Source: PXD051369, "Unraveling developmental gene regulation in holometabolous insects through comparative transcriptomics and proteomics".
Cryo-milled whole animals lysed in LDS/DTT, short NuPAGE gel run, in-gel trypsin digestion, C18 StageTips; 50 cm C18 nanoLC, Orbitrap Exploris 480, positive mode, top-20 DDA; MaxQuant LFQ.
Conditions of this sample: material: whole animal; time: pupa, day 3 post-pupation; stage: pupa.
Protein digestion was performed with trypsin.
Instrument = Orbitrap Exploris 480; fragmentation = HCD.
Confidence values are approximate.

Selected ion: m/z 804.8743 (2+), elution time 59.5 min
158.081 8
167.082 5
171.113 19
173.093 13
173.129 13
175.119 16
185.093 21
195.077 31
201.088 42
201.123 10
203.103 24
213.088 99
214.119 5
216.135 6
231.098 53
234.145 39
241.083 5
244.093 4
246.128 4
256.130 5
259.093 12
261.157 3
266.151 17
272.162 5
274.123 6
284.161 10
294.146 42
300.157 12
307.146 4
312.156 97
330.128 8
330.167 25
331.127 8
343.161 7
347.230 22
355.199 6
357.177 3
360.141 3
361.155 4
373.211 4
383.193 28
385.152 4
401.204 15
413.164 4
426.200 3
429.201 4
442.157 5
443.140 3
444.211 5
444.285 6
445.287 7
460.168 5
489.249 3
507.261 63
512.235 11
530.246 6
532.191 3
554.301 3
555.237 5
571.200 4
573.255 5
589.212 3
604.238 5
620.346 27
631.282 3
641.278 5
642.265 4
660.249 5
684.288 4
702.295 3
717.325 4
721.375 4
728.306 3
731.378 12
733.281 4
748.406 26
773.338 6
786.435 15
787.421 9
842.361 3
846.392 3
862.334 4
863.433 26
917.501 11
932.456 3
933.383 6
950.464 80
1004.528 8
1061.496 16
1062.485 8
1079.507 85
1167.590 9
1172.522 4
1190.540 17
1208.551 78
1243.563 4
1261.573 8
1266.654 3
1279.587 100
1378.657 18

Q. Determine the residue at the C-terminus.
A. The residue is lysine (K).

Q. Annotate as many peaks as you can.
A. 234.145 y2 +SK, 347.230 y3 +L, 507.261 y4 +C[Carbamidomethyl], 620.346 y5 +L, 748.406 y6 +Q, 863.433 y7 +D, 950.464 y8 +S, 1079.507 y9 +E, 1208.551 y10 +E, 1279.587 y11 +A, 1378.657 y12 +V, 231.098 b2 +ET, 330.167 b3 +V, 401.204 b4 +A, 530.246 b5 +E, 216.135 y2-H2O, 489.249 y4-H2O, 731.378 y6-NH3, 932.456 y8-H2O, 1061.496 y9-H2O, 1062.485 y9-NH3, 1190.540 y10-H2O, 1261.573 y11-H2O, 213.088 b2-H2O, 312.156 b3-H2O, 383.193 b4-H2O, 512.235 b5-H2O, 641.278 b6-H2O, 728.306 b7-H2O, 203.103 a2, 373.211 a4, 171.113 int VA, 173.093 int AE-CO, 173.129 int TV-CO, 201.088 int AE, 201.123 int TV, 241.083 int EE-H2O, 244.093 int DQ, 246.128 int LC[Carbamidomethyl]-CO, 259.093 int EE, 272.162 int TVA, 274.123 int LC[Carbamidomethyl], 300.157 int VAE, 330.128 int AEE, 331.127 int SDQ, 357.177 int DQL, 361.155 int C[Carbamidomethyl]LS, 429.201 int VAEE, 444.211 int SDQL, 460.168 int ESDQ

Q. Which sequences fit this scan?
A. ETVAEESDQLC[Carbamidomethyl]LSK
Posterior probability: 0.99
Apparently also in the isolation window: AAAEVYSPVSGTVTEK [z=2] - 214.119 b3, 343.161 b4, 721.375 y7, 917.501 y9, 1004.528 y10, 1167.590 y11, 1266.654 y12